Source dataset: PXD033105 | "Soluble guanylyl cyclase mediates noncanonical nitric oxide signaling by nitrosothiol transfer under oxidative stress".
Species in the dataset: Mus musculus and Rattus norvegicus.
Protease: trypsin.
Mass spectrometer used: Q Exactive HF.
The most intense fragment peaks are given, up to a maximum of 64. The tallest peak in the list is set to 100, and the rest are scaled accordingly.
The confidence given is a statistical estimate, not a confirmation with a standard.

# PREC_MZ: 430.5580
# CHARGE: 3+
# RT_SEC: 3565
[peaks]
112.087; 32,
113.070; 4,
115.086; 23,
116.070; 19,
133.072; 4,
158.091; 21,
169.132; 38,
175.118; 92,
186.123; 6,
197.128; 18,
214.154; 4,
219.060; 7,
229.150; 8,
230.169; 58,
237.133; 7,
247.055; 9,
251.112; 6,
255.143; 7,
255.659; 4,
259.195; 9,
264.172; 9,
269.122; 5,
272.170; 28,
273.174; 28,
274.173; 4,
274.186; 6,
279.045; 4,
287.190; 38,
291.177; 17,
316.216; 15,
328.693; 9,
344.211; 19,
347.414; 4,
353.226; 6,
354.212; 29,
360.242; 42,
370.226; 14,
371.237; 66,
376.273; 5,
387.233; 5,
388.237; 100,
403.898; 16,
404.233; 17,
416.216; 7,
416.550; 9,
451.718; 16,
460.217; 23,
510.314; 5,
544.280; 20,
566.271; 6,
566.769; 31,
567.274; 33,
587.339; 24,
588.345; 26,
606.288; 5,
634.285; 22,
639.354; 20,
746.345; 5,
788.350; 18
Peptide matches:
  [TMT6plex]-GTPC[Methylthio]ERPVR (99%)
Mods: a TMT 6/10/11-plex tag on the N-terminus and methylthio (MMTS) blocking on C4
Formula: C50[13C]4H93N16[15N]O15S2
Monoisotopic mass: 1288.6583 Da
Precursor mass error: -4.7 ppm
Explained intensity: 64%
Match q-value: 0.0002
Observed mass: 1288.652 Da
Residues whose order the peaks leave open: P3-C4
Assigned peaks:
112.09  imm(R-NH3)
158.09  y1-NH3
169.13  int(PV-CO)
175.12  y1
186.12  y3(2+)
197.13  int(PV)
219.06  int(PC[Methylthio]-CO)
230.17  tag ion
247.06  int(PC[Methylthio])
255.66  y4-NH3(2+)
259.20  a1
264.17  y4(2+)
274.19  y2
279.05  int(C[Methylthio]E)
287.19  b1
328.69  y5(2+)
353.23  y3-H2O
354.21  y3-NH3
360.24  a2
370.23  b2-H2O
371.24  y3
388.24  b2
451.72  y7(2+)
460.22  b6(2+)
510.31  y4-NH3
606.29  a4
634.29  b4
639.35  y5-NH3
788.35  y6-NH3